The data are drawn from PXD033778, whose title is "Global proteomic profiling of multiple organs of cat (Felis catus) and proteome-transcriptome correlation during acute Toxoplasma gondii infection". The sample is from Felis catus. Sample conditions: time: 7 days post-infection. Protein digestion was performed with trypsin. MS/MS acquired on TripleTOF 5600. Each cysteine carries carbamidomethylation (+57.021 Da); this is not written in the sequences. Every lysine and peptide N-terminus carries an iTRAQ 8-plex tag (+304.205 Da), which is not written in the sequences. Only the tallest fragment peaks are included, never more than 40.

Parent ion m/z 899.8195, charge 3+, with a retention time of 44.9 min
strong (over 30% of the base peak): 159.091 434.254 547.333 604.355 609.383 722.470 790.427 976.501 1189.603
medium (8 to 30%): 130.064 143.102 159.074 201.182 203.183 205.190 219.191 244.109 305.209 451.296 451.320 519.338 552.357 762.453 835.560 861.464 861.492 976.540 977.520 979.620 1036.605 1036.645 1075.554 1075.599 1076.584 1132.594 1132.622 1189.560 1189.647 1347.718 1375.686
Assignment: EIGWADVGGWTGQGGSILGTK, firm
Monoisotopic mass: 2696.4383 Da
Explained intensity: 77%
From protein: ATP-dependent 6-phosphofructokinase (PFKP, A0ABI7YTJ9)
Taxon: Felis catus
Order not shown by the fragments: T11-Q13, G15-S16
Peak labels: y1 451.320, y2 552.357, y3 609.383, y4 722.470, y5 835.560, y7 979.620, y8 1036.645, y15++ 861.492, b1 434.254, b2 547.333, b3 604.355, b4 790.427, b5 861.464, b6 976.501, b7 1075.554, b8 1132.594, b9 1189.603, b10 1375.686, a2 519.338, int. TG 159.074, int. GW 244.109, Imm-W 159.091, cleaved tag 305.209